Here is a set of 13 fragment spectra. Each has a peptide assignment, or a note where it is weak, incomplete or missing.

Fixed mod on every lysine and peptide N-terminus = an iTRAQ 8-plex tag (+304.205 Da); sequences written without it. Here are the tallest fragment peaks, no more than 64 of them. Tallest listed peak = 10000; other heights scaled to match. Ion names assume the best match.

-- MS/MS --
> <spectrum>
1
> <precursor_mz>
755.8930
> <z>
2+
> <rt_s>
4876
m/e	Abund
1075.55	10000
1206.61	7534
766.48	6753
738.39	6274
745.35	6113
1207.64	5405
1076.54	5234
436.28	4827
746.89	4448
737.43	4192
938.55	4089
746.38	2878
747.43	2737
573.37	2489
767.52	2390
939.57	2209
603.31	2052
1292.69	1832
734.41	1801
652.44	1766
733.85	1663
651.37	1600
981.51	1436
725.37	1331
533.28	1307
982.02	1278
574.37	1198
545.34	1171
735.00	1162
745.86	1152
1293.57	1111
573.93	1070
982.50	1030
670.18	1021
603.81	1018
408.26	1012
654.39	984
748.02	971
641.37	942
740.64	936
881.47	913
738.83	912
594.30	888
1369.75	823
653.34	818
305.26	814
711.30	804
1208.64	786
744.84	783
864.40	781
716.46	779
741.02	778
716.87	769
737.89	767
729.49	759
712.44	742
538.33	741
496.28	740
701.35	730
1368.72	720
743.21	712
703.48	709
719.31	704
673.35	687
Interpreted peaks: y9 = 1075.55, y6 = 766.48, b4 = 745.35, y9 13C = 1076.54, b1 = 436.28, p-H2O 2+ = 746.89, y8 = 938.55, b2 = 573.37, y6 13C = 767.52, y8 13C = 939.57, y5 = 603.31, a6 = 981.51, a2 = 545.34, a1 = 408.26, y7 = 881.47, y7-NH3 = 864.40, y9 2+ = 538.33, b6-H2O 2+ = 496.28
Call: MHGDYTLTLR
Certainty: 0.95
Mods: only the fixed ones | Theoretical neutral mass: 1509.7917 Da | Error: -13.4 ppm | Intensity explained: 45% | Cleavages seen: 5 of 9 | Protein: Phosphatidylinositol 3-kinase regulatory subunit alpha (Pik3r1, P26450)

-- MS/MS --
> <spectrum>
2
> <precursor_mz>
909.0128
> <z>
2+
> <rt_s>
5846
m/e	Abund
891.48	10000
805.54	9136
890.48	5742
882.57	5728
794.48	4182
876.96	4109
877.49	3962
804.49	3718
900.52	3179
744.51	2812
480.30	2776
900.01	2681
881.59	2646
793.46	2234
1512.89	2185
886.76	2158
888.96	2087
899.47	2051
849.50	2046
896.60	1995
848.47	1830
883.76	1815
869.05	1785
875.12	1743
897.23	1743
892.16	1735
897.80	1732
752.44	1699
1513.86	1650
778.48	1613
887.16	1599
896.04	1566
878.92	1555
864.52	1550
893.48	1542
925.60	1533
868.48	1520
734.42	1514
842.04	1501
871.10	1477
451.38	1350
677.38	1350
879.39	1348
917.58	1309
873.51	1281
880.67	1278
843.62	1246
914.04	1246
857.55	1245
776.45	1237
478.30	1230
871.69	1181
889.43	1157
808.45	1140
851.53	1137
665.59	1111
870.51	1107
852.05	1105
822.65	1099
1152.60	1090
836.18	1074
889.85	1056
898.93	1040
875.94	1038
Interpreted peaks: no assignments
Call: no confident match

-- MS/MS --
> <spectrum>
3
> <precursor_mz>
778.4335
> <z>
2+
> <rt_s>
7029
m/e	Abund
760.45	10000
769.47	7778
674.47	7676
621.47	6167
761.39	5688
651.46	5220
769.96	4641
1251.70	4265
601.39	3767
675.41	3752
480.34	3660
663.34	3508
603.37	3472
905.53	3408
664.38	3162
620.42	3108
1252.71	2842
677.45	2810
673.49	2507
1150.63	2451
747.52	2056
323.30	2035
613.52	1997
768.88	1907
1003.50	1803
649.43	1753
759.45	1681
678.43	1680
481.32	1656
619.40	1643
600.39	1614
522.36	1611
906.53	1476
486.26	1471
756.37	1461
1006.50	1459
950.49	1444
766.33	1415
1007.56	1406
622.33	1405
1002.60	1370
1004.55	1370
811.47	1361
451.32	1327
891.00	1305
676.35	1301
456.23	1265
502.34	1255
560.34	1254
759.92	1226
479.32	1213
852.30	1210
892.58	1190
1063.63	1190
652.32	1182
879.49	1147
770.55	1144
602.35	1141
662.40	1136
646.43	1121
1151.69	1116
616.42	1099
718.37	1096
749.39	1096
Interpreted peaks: p-H2O 2+ = 769.47, y5 = 651.46, b6 = 905.53, b4 = 677.45, y10 = 1150.63, a4 = 649.43, y4 = 522.36, b6 13C = 906.53, y8 = 950.49, y6 = 766.33, y9 = 1063.63, y5 13C = 652.32, y7 = 879.49, y10 13C = 1151.69, y6-NH3 = 749.39
Call: TSLALDESLFR
Certainty: 0.90
Mods: only the fixed ones | Theoretical neutral mass: 1554.8560 Da | Error: -2.3 ppm | Intensity explained: 23% | Cleavages seen: 7 of 10

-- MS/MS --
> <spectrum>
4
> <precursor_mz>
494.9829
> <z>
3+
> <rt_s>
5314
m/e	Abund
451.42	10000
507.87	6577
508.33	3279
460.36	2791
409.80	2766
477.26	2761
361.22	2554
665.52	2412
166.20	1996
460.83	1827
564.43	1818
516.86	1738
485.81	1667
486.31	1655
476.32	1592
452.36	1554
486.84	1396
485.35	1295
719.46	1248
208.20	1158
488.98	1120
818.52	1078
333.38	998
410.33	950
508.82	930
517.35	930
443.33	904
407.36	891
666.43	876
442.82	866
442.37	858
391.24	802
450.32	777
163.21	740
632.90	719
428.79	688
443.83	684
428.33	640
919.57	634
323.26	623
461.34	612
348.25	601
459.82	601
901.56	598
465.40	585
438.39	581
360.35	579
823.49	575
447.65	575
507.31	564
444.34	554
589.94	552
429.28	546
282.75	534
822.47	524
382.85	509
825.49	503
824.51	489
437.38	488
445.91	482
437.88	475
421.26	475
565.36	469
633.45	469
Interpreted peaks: y1 = 451.42, b7-H2O 2+ = 507.87, b6 2+ = 460.36, b5 2+ = 409.80, a2 = 477.26, y3 = 665.52, y2 = 564.43, y1 13C = 452.36, b4 = 719.46, p-H2O 3+ = 488.98, b5 = 818.52, y3 2+ = 333.38, y3 13C = 666.43, b6 = 919.57, b6-H2O = 901.56, b4 2+ = 360.35, y2 2+ = 282.75, y4 2+ = 382.85, y2 13C = 565.36
Call: EATLVTIK
Certainty: 0.65
Could also be: something else 0.35

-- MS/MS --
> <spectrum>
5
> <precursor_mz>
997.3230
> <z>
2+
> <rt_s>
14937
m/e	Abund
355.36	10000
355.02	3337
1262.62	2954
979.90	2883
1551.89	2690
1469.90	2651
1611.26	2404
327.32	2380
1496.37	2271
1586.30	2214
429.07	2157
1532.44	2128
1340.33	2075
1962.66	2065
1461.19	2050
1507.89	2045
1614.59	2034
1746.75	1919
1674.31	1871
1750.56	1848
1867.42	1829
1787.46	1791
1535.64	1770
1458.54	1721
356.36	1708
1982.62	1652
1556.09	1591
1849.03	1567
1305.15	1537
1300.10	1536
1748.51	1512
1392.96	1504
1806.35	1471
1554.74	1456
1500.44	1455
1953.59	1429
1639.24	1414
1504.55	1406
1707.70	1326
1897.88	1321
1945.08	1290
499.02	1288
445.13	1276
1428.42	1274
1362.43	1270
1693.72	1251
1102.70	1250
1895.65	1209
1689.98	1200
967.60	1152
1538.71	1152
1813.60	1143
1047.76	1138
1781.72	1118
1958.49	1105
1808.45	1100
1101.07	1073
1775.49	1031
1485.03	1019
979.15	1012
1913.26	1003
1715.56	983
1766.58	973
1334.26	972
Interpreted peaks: no assignments
Call: not identified

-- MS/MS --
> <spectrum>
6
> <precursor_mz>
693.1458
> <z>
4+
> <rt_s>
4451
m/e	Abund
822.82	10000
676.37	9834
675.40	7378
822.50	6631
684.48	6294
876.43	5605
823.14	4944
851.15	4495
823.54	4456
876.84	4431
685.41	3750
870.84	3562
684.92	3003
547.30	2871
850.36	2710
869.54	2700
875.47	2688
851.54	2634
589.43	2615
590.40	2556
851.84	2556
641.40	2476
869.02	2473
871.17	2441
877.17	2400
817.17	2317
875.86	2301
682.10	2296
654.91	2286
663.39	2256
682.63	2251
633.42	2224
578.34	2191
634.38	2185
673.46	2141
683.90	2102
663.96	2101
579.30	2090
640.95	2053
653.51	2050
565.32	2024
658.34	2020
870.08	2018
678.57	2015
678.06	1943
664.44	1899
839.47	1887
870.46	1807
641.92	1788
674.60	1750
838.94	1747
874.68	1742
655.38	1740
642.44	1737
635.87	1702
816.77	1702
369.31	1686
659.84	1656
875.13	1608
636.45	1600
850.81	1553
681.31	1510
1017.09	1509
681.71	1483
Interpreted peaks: no assignments
Call: none found

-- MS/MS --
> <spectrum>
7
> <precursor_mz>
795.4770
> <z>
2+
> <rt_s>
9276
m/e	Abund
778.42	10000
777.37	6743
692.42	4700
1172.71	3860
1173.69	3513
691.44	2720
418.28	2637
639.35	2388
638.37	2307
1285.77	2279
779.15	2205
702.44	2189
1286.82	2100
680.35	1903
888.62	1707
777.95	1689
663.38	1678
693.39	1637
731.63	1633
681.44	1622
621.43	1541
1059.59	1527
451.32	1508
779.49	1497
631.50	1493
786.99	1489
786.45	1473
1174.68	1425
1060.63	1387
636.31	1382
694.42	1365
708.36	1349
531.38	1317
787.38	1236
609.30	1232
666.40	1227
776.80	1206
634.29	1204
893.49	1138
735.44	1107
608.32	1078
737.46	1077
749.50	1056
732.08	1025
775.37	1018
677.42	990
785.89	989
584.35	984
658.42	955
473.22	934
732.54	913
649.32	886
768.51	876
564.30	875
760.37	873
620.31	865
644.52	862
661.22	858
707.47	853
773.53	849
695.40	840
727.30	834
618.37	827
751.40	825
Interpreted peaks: y10 = 1172.71, y10 13C = 1173.69, b1 = 418.28, y6 = 702.44, b5 = 888.62, y9 = 1059.59, p-H2O 2+ = 786.45, b2 = 531.38, b3 = 644.52, b4 = 773.53
Call: IIIEDLLEATR
Certainty: 0.50
Could also be: something else 0.50

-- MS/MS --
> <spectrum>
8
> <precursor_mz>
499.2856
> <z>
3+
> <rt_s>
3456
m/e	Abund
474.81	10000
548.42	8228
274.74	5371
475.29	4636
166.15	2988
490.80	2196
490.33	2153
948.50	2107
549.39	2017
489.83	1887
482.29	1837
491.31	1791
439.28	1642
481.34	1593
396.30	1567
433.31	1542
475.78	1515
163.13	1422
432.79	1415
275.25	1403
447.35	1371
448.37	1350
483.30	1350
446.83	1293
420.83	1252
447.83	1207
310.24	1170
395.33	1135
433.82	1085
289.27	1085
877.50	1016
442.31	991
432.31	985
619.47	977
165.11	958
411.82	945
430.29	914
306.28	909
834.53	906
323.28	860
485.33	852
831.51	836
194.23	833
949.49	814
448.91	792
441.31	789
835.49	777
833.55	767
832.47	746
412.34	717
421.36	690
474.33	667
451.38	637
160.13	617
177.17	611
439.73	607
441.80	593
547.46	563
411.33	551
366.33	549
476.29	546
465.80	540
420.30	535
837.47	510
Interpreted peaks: b7 2+ = 474.81, y2 = 548.42, y2 2+ = 274.74, b7 = 948.50, y2 13C = 549.39, y1-H2O = 433.31, a2 = 447.35, b7 13C = 949.49, b6 = 833.55, y1 = 451.38, b7-H2O 2+ = 465.80, y5 = 837.47
Call: VAPSSSDPK
Certainty: 0.15
Could also be: GGEELSAPK 0.15; something else 0.70
More than one sequence is compatible with the scan.

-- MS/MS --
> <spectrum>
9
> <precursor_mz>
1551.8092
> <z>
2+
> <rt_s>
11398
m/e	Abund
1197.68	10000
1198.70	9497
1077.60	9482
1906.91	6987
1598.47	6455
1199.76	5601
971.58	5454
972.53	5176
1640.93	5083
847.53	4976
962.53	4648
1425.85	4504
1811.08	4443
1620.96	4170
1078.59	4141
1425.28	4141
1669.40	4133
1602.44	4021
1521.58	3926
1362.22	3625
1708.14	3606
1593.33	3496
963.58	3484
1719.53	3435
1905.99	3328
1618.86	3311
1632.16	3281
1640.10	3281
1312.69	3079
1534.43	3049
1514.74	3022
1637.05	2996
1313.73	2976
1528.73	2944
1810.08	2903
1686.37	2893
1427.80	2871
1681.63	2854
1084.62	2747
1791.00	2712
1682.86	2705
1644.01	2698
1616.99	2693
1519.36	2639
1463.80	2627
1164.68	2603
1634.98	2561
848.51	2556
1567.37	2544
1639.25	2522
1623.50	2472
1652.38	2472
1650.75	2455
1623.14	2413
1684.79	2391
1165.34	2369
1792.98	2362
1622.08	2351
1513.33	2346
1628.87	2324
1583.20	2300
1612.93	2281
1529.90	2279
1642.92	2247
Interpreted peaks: y10 = 1197.68, y10 13C = 1198.70, b7 = 1077.60, y8 = 971.58, b5 = 847.53, b6 = 962.53, y12 = 1425.85, b7 13C = 1078.59, b6 13C = 963.58, b15 = 1905.99, y14 = 1640.10, y11 = 1312.69, y11 13C = 1313.73, y16 = 1810.08, y9 = 1084.62, b14 = 1791.00, b11 = 1463.80, b8 = 1164.68, b5 13C = 848.51, y16-NH3 = 1792.98
Call: NLLSDDDSEGLTLLDLLSFTYQVAR
Certainty: 0.90
Mods: only the fixed ones | Theoretical neutral mass: 3101.6075 Da | Error: -1.2 ppm | Intensity explained: 38% | Cleavages seen: 11 of 24 | Protein: Platelet-derived growth factor receptor alpha (Pdgfra, P26618)

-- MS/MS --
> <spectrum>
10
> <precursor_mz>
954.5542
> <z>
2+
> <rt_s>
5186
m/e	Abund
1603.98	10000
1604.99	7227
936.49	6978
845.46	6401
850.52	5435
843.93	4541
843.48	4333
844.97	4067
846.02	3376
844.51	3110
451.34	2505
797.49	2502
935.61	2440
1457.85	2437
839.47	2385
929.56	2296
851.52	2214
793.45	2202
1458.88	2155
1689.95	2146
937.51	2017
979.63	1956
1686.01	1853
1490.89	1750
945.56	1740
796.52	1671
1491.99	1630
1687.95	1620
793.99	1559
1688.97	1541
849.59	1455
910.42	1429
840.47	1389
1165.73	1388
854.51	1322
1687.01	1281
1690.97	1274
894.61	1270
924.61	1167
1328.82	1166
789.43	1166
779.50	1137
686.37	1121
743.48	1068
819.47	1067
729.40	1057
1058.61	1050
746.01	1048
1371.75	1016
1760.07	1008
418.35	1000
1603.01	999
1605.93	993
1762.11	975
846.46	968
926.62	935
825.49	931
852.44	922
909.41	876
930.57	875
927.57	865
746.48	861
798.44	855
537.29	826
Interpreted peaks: b2 = 850.52, y1 = 451.34, b6 = 1457.85, y4 = 929.56, b2 13C = 851.52, b6 13C = 1458.88, b3 = 979.63, y6 = 1490.89, p-H2O 2+ = 945.56, y6 13C = 1491.99, b4 = 1165.73, b5 = 1328.82, y3 = 743.48, b6 2+ = 729.40, y5 = 1058.61, y6 2+ = 746.01, b1 = 418.35, y4 13C = 930.57
Call: IKEWYEK
Certainty: 0.85
Could also be: something else 0.15
Mods: only the fixed ones | Theoretical neutral mass: 1907.1285 Da | Error: -18.1 ppm | Intensity explained: 25% | Cleavages seen: 6 of 6

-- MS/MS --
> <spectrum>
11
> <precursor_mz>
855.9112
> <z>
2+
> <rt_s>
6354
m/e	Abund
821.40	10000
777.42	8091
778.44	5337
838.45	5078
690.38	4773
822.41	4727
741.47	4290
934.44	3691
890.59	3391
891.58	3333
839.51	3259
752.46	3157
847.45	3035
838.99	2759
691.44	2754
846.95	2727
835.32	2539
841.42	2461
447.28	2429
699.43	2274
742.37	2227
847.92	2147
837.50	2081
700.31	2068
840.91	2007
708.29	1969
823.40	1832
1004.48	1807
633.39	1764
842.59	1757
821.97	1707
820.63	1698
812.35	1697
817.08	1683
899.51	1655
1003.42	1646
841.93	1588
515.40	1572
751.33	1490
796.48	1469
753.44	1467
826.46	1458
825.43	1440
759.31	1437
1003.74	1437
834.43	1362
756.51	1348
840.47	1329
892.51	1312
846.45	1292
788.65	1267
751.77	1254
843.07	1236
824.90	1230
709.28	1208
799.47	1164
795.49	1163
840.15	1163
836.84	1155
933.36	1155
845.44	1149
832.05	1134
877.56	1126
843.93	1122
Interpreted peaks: no assignments
Call: no peptide assigned

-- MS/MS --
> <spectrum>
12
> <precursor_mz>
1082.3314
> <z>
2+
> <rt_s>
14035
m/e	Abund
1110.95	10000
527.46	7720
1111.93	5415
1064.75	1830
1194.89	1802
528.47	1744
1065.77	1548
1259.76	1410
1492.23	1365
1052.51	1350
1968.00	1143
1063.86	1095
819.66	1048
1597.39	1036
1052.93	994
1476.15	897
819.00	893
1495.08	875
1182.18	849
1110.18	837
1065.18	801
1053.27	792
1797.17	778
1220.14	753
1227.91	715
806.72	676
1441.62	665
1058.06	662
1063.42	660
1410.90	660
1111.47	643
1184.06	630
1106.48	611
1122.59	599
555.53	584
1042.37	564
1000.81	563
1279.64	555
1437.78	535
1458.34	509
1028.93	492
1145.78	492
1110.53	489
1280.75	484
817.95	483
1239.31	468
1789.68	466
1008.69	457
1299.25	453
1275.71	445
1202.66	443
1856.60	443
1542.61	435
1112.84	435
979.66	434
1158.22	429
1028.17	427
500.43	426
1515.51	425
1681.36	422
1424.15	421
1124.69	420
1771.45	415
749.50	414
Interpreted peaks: no assignments
Call: not identified

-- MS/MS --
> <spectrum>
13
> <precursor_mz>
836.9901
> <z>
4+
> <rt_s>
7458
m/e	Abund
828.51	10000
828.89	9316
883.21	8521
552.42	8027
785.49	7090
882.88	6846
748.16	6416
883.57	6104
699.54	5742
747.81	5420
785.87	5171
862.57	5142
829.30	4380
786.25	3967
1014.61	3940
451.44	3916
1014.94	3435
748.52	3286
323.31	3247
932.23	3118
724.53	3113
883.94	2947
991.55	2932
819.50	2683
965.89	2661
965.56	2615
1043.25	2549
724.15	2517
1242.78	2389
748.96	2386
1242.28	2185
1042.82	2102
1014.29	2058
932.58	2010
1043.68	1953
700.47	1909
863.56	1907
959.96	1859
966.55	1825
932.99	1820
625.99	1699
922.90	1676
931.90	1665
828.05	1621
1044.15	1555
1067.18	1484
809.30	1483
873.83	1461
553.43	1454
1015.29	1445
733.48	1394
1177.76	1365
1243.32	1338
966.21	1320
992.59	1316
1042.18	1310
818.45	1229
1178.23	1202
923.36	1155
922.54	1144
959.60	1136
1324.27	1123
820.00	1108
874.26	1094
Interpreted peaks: b14 3+ = 828.51, b15 3+ = 883.21, y2 = 552.42, b13 3+ = 785.49, b12 3+ = 748.16, y3 = 699.54, y4 = 862.57, y1 = 451.44, b16 3+ = 932.23, b11 3+ = 724.53, y5 = 991.55, b17 3+ = 965.89, b14 2+ = 1242.28, y3 13C = 700.47, y4 13C = 863.56, b6 2+ = 625.99, y2 13C = 553.43, b13 2+ = 1177.76, y5 13C = 992.59
Call: KTLALDKTEQEALEYFTK
Certainty: 0.85
Could also be: something else 0.15
Mods: only the fixed ones | Theoretical neutral mass: 3343.9314 Da | Error: -0.0 ppm | Intensity explained: 41% | Cleavages seen: 8 of 17 | Protein: Phosphatidylinositol 4,5-bisphosphate 3-kinase catalytic subunit alpha isoform (Pik3ca, P42337)

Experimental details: The sample derives from Mus musculus. The study asks which proteins bind neuronal PI3K in response to astrocyte-secreted signals. Light formalin crosslinking, p85 PI3K immunoprecipitation, urea denaturation, TCEP/4-vinylpyridine, trypsin digest, iTRAQ 8plex, pooled; C18 pH 2 cleanup plus high-pH RP fractions; 260-min nano-LC C18, Orbitrap Fusion SPS-MS3 reporter quantification. Conditions of this sample: strain: Ht22; material: cells; extract: PI3K p85 immunoprecipitate; mixed channels: astrocyte conditioned media x3, cell-free media x3, blocking-peptide negative control. The proteins underwent trypsin digestion. Which instrument and fragmentation? Orbitrap Fusion and CID. Fragment tolerance: 0.5 m/z.